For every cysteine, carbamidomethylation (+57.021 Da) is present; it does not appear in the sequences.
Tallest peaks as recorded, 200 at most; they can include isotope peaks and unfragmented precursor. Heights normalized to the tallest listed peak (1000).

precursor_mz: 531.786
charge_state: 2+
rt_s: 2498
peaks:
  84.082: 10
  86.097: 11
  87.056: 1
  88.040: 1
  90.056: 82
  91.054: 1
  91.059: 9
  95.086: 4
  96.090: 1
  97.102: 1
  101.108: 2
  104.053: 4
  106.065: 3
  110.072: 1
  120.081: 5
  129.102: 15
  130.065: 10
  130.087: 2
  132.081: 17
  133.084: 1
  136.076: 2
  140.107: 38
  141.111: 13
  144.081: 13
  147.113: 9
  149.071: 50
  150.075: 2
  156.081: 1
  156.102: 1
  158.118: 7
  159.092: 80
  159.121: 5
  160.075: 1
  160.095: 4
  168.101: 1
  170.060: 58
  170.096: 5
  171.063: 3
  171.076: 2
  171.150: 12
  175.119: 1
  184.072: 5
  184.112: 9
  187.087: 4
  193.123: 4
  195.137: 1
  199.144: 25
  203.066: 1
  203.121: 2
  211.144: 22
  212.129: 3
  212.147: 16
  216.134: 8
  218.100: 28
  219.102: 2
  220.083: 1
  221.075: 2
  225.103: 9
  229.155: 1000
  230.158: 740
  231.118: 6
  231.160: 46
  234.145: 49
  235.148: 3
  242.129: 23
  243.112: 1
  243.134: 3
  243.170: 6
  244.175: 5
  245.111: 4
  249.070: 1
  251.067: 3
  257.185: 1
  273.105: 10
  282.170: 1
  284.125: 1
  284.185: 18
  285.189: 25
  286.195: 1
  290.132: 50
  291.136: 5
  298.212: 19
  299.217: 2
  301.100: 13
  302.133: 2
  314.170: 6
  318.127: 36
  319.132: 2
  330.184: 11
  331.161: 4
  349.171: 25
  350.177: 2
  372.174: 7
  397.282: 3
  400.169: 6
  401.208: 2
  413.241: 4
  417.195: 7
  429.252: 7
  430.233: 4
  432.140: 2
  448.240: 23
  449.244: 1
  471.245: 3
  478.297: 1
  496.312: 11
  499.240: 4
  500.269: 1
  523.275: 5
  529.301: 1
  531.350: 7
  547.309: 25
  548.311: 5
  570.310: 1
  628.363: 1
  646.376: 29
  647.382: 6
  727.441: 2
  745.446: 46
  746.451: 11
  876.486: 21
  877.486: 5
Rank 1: WMVVVVDSK
Confidence: almost certain, 99%
Modified residues: none | Monoisotopic mass: 1061.5580 Da | Species: Myxococcus xanthus | Measured neutral mass: 1061.557 Da
Fragment assignments:
159.092,imm. W
290.132,a2
234.145,y2
745.446,y7
318.127,b2
646.376,y6
547.309,y5
349.171,y3
448.240,y4
876.486,y8
298.212,VVV internal
129.102,y1-H2O
746.451,y7 13C
330.184,MVV internal
84.082,imm. K-NH3
147.113,y1
216.134,y2-H2O
417.195,b3
429.252,MVVV internal
314.170,VVD internal
647.382,y6 13C
877.486,y8 13C
291.136,a2 13C
548.311,y5 13C
523.275,precursor-NH3(2+)
331.161,y3-H2O
104.053,imm. M
160.095,imm. W 13C
413.241,VVVD internal
430.233,y4-H2O
235.148,y2 13C
397.282,VVVV internal
302.133,VDS internal
350.177,y3 13C
130.087,y1-NH3
299.217,VVV internal 13C
319.132,b2 13C
727.441,y7-H2O
101.108,imm. K
628.363,y6-H2O
449.244,y4 13C
529.301,y5-H2O
88.040,imm. D
284.125,VDS-H2O internal

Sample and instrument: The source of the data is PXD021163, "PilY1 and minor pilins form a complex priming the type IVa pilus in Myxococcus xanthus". Taxon: Myxococcus xanthus DK 1622. Experimental condition: strain: DK1622 derivative. Enzyme used for proteolysis: trypsin. Acquisition instrument: Q Exactive.